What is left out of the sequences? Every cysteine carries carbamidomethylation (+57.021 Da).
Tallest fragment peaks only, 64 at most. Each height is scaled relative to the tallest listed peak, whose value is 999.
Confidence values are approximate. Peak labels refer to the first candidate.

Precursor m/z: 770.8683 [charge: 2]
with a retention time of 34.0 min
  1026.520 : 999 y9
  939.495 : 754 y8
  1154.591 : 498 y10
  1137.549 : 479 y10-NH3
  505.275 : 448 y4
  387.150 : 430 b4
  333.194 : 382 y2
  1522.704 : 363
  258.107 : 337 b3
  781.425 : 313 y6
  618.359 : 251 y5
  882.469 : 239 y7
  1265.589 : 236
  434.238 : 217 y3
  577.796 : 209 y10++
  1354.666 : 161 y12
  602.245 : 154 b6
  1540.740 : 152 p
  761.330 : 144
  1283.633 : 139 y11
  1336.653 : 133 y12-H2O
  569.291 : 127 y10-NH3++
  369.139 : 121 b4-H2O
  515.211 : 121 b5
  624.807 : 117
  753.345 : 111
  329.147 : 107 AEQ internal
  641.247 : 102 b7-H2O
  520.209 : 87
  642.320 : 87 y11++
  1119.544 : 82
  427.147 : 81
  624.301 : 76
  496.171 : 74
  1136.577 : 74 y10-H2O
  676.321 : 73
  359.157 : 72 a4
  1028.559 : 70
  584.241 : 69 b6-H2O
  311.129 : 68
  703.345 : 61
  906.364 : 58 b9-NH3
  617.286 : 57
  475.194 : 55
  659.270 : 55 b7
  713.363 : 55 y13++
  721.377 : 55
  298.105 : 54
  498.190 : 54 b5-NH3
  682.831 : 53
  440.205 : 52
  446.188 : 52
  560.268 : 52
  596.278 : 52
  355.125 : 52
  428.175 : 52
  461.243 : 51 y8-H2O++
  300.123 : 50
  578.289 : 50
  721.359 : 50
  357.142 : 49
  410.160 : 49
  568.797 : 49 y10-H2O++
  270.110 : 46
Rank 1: DAAEQSGTYLATWK [99%]
Modifications: none
Calculated mass: 1539.7205 Da
Precursor mass error: +1.0 ppm
Share of listed intensity explained: 75%
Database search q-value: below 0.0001
Taxon: Caulobacter vibrioides
Precursor neutral mass: 1539.722 Da
Order taken from the database: W13-K14

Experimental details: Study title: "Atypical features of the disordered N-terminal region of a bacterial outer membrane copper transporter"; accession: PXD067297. This one is from Caulobacter vibrioides NA1000. The digestion used trypsin. The instrument in this experiment was timsTOF Pro.